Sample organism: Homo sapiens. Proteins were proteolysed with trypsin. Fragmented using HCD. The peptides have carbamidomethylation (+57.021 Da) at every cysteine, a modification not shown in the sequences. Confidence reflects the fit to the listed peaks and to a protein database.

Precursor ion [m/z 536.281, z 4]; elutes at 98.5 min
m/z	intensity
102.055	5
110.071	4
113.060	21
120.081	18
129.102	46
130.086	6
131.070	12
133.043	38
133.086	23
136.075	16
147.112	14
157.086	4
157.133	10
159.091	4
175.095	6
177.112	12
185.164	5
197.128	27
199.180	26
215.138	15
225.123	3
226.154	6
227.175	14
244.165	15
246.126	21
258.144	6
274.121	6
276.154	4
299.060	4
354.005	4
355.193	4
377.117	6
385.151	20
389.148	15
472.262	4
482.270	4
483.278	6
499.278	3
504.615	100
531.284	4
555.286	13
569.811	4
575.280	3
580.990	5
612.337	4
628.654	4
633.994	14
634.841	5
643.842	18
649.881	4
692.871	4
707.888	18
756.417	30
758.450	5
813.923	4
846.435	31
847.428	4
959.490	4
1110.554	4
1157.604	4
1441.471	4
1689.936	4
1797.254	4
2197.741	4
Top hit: ELCLDPKENWVQRVVEK (confidence 0.99)
PTMs: only the fixed ones; Formula: C94H152N26O29S; Theoretical neutral mass: 2141.0939 Da; Intensity explained: 50%; Cleavages seen: 8 of 16; Protein match: Interleukin-8 (CXCL8, P10145); Order not fixed by the main ion series: E1-L2, C3-L4, E8-V11, Q12-V15
Assignments: a1 (102.055), y1-H2O (129.102), y1-NH3 (130.086), C(cam) immonium (133.043), y1 (147.112), W immonium (159.091), a2 (215.138), b2-H2O (225.123), y2-H2O (258.144), y2 (276.154), int. PKE (355.193), b3-H2O (385.151), int. CLD (389.148), y11 3+ (472.262), y12 3+ (504.615), y15 3+ (633.994), y10-H2O 2+ (634.841), y10 2+ (643.842), y11 2+ (707.888), y12 2+ (756.417), y6 (758.450), y13 2+ (813.923)